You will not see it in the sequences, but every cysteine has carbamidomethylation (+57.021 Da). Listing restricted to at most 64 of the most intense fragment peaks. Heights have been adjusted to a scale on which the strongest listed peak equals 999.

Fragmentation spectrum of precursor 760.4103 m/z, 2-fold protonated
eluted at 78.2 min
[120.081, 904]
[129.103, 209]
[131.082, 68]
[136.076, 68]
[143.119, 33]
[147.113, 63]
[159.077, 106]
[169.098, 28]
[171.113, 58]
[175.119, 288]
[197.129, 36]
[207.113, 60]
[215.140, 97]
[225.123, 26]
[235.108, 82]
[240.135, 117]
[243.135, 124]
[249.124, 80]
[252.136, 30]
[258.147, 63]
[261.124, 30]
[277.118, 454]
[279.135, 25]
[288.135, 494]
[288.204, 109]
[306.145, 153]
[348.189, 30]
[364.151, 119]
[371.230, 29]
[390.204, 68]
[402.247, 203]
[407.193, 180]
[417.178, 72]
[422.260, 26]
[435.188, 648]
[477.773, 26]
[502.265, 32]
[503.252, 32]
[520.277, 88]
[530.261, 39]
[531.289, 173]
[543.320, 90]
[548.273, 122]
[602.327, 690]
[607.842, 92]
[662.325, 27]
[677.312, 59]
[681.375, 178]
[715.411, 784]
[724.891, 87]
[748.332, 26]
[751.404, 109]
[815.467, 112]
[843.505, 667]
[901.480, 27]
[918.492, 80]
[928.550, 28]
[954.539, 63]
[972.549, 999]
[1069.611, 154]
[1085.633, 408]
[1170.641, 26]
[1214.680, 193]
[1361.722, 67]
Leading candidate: ASFEIEKLAENIR
Assignment confidence: 99%
Mods: none
Calculated mass: 1518.8042 Da
Precursor mass error: +1.2 ppm
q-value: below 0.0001
Source protein: Large ribosomal subunit protein uL1 (rplA, A1B012)
Species: Paracoccus denitrificans
Observed mass: 1518.806 Da
Labelled peaks:
  120.081 F immonium
  131.082 a2+
  159.077 b2+
  175.119 y1+
  207.113 int SF-CO
  215.140 int EI-CO
  225.123 int EI-H2O
  235.108 int SF
  240.135 int EK-H2O
  243.135 int EI
  249.124 int FE-CO
  258.147 int EK
  277.118 int FE
  288.135 b3-H2O+
  288.204 y2+
  306.145 b3+
  364.151 int SFE
  371.230 int IEK
  390.204 int FEI
  402.247 y3+
  407.193 a4+
  417.178 b4-H2O+
  422.260 y7++
  435.188 b4+
  477.773 y8-H2O++
  520.277 a5+
  530.261 b5-H2O+
  531.289 y4+
  543.320 y9++
  548.273 b5+
  602.327 y5+
  607.842 y10++
  677.312 b6+
  681.375 y11++
  715.411 y6+
  724.891 y12++
  751.404 prec-H2O++
  843.505 y7+
  918.492 b8+
  954.539 y8-H2O+
  972.549 y8+
  1085.633 y9+
  1214.680 y10+

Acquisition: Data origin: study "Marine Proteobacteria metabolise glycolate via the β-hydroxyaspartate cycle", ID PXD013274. The sample derives from Paracoccus denitrificans PD1222. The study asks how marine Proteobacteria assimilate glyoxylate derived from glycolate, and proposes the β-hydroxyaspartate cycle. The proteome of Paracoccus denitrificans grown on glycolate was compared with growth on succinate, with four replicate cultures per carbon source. The sample: strain: PD1222; material: cells; time: mid-exponential phase; extract: SDS lysate, tryptic peptides (SP3). The enzyme used for digestion was trypsin. Note that the instrument was Q Exactive.